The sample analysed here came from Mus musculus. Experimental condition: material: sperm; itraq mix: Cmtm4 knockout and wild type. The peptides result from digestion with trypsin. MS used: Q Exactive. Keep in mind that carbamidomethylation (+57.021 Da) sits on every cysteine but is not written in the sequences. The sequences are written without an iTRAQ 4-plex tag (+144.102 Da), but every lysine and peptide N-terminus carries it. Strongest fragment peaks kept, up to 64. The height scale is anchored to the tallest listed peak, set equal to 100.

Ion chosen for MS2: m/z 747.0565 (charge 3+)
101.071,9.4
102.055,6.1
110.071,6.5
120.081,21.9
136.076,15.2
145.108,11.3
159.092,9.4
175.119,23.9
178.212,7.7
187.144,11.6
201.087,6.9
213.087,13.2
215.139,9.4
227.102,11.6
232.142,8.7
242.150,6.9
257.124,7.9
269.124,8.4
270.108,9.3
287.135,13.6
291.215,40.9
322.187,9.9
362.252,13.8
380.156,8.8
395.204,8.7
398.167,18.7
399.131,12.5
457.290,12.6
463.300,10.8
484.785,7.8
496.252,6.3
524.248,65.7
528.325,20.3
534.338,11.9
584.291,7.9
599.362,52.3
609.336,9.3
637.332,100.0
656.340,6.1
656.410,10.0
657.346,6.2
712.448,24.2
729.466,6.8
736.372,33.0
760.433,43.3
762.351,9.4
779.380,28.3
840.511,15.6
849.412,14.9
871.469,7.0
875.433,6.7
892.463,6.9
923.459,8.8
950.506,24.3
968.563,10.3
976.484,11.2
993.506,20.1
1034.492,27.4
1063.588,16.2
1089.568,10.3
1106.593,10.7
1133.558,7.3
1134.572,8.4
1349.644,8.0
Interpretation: SYELPDGQVITIGNER[+0.9840]FR
Conf.: 60%
Next best: SYELPDGQVITIGN[+0.9840]ERFR, probability 30%
Measured neutral mass: 2238.148 Da
Identified fragments (first sequence): 101.07 = Imm-Q, 102.06 = Imm-E, 120.08 = Imm-F, 136.08 = Imm-Y, 145.11 = intact tag, 175.12 = y1, 187.14 = internal IT-CO, 213.09 = internal PD, 215.14 = internal IT, 232.14 = b1, 269.12 = internal ER[+0.9840]-H2O, 270.11 = internal PDG, 287.14 = internal ER[+0.9840], 322.19 = y2, 395.20 = b2, 398.17 = internal PDGQ, 496.25 = a3, 524.25 = b3, 609.34 = a4, 637.33 = b4, 762.35 = y6-NH3, 779.38 = y6, 849.41 = b6, 875.43 = y7-NH3, 892.46 = y7, 976.48 = y8-NH3, 993.51 = y8, 1034.49 = b8, 1089.57 = y9-NH3, 1106.59 = y9, 1133.56 = b9